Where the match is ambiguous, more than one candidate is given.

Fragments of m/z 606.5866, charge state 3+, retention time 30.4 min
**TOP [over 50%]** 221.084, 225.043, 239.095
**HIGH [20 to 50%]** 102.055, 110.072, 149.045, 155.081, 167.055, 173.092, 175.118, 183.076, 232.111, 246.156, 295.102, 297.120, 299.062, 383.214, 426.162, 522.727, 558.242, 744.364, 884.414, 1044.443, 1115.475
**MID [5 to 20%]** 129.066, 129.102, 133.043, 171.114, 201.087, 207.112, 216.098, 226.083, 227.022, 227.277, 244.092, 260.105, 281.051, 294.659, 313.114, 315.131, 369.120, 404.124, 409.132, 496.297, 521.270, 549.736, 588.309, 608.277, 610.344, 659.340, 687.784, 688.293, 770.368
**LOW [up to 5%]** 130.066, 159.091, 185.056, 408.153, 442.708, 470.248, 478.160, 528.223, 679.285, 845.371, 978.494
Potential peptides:
  EANEC(cam)VAC(cam)NC(cam)NLHAR, 99%
Modified residues: carbamidomethylation on C5, carbamidomethylation on C8 and carbamidomethylation on C10; Formula: C69H112N26O26S3; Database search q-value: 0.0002; Precursor neutral mass: 1816.738 Da; Residues the ladder does not order: E1-A2, C5-V6
Ion assignments: 102.055 [a1], 110.072 [immonium H], 133.043 [immonium C(cam)], 171.114 [internal-VA], 173.092 [a2], 175.118 [y1], 183.076 [b2-H2O], 201.087 [b2], 216.098 [internal-NE-CO], 226.083 [internal-NE-H2O], 232.111 [internal-C(cam)V-CO], 244.092 [internal-NE], 246.156 [y2], 260.105 [internal-C(cam)V], 297.120 [b3-H2O], 315.131 [b3], 383.214 [y3], 404.124 [internal-NEC(cam)], 426.162 [b4-H2O], 442.708 [y7++], 496.297 [y4], 522.727 [y8++], 549.736 [y9-NH3++], 558.242 [y9++], 610.344 [y5], 679.285 [y11-NH3++], 687.784 [y11++], 770.368 [y6], 884.414 [y7], 1044.443 [y8], 1115.475 [y9]

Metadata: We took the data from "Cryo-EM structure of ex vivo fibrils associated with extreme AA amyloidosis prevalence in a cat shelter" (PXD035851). Sample species: Felis catus. Conditions of this sample: strain: domestic short hair; material: kidney; health: AA amyloidosis with renal failure; setting: animal shelter. enzyme=trypsin. Instrument used: Q Exactive. Fragmentation used: HCD.